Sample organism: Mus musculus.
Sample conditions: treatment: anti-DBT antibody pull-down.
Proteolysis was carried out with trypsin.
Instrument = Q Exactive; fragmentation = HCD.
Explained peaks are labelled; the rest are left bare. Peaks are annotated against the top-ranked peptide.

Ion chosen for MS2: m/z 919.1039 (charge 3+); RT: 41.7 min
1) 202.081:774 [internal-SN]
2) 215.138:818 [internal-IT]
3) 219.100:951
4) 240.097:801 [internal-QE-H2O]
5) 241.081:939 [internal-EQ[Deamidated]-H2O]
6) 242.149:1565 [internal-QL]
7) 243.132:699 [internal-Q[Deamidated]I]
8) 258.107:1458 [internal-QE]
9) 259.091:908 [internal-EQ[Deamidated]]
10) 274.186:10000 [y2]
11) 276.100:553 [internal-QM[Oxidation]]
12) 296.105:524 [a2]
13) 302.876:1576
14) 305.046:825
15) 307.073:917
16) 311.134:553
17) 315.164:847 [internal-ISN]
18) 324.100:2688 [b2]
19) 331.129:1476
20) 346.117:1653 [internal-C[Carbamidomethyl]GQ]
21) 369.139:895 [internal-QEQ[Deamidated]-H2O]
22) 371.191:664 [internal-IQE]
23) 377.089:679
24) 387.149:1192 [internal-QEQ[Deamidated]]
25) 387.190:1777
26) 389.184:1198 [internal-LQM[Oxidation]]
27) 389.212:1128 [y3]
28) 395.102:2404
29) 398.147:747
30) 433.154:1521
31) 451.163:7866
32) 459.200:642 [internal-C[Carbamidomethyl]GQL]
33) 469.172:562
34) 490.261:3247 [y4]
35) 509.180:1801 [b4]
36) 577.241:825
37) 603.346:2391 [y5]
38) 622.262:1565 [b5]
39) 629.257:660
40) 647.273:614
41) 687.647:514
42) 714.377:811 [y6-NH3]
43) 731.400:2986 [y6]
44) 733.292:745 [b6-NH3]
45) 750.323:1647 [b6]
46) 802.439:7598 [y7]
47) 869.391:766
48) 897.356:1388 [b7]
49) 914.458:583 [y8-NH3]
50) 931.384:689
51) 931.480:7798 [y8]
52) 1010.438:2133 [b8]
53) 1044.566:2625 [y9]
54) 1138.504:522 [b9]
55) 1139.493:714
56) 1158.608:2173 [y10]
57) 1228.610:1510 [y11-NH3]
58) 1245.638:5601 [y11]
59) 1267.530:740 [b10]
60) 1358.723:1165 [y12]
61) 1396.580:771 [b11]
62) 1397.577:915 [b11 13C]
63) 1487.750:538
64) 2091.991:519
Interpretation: YC[Carbamidomethyl]GQLQM[Oxidation]IQEQ[Deamidated]ISNLEAQITDVR with an M+1 precursor (strong); else YC[Carbamidomethyl]GQLQM[Oxidation]IQ[Deamidated]EQISNLEAQITDVR with an M+1 precursor (very weak)
Modified residues: carbamidomethylation on C2, oxidation on M7 and deamidation on Q11
Explained intensity: 74%
Cleavages seen: 19 of 22